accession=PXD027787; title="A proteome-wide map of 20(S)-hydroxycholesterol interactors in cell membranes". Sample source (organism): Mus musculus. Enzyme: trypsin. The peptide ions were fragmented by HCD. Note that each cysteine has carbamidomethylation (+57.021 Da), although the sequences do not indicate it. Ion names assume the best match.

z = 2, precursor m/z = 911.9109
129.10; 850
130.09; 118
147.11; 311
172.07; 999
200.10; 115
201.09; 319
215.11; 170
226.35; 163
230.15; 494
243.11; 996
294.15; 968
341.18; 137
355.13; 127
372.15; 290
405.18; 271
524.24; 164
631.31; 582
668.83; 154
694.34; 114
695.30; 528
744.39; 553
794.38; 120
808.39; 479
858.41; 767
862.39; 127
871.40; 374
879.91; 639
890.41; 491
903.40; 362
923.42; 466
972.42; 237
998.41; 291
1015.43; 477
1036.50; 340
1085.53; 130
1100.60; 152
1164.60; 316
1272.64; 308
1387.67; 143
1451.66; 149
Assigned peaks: 147.11 [y1], 294.15 [y2], 524.24 [y4], 695.30 [y6], 808.39 [y7], 923.42 [y8], 1036.50 [y9], 1164.60 [y10], 668.83 [y12 2+], 1451.66 [y13], 172.07 [b2], 243.11 [b3], 372.15 [b4], 1015.43 [b10], 129.10 [y1-H2O], 130.09 [y1-NH3], 230.15 [y2-CH4SO], 405.18 [y3-H2O], 744.39 [y7-CH4SO], 1100.60 [y10-CH4SO], 631.31 [y11-H2O 2+], 1272.64 [y12-CH4SO], 1387.67 [y13-CH4SO], 998.41 [b10-NH3], 215.11 [a3], 879.91 [parent-CH4SO 2+], 903.40 [parent-NH3 2+], 201.09 [internal AE]
Hits: {"(carb)-GAAEDGDKLDIGNTEM(ox)K": "fairly confident, 85%"}
Modified residues: carbamylation on the N-terminus and oxidation on M16 | Molecular formula: C72H119N21O32S | Calculated monoisotopic mass: 1821.8051 Da | Error: +1.2 ppm | Explained intensity: 80% | Bonds covered: 12 of 16 | Protein: B-cell receptor-associated protein 31 (Bcap31, Q61335)